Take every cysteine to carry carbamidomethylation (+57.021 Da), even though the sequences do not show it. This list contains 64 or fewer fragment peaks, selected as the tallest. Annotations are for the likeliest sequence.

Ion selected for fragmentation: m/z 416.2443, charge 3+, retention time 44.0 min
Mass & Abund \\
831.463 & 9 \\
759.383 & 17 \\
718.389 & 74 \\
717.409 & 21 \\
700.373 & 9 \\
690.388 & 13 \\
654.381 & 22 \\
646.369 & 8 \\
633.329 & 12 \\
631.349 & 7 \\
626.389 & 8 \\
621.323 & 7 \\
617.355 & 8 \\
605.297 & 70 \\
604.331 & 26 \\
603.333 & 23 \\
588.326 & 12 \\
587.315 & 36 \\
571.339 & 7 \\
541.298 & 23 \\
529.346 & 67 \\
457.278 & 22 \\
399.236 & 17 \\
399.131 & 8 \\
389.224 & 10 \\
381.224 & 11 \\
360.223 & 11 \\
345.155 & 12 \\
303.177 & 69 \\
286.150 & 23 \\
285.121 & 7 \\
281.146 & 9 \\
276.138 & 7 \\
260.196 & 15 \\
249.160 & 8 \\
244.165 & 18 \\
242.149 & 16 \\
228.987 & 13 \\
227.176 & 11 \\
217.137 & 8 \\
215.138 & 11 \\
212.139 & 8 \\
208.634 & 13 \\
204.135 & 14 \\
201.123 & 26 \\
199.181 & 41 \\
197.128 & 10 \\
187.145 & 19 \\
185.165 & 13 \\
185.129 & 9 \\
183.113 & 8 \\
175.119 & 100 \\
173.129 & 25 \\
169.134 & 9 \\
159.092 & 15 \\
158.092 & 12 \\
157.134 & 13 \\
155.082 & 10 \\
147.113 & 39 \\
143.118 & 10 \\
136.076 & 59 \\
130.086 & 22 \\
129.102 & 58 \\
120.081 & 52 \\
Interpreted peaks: 158.092 y1-NH3 | 175.119 y1 | 208.634 y3^2+ | 212.139 b2-CH4SO | 276.138 b2 | 286.150 y2-NH3 | 303.177 y2 | 399.236 y3-NH3 | 529.346 y4 | 541.298 b5-CH4SO | 605.297 b5 | 654.381 b6-CH4SO | 690.388 a6 | 700.373 b6-H2O | 718.389 b6 | 831.463 b7
Peptide candidates:
  KM[Oxidation]VTD[Methyl]ILIQR [leaning]
  K[Methyl]M[Oxidation]VTDILIQR [doubtful]
The site of the modification is ambiguous.
Precursor neutral mass: 1245.711 Da

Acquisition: Conditions of this sample: organism: Metallosphaera javensis and Candidatus Micrarchaeota ARM-1; material: whole cells; treatment: co-culture with symbiont ARM-1. Digestion was done with trypsin. Instrument: Orbitrap Exploris 480 (fragmentation by HCD).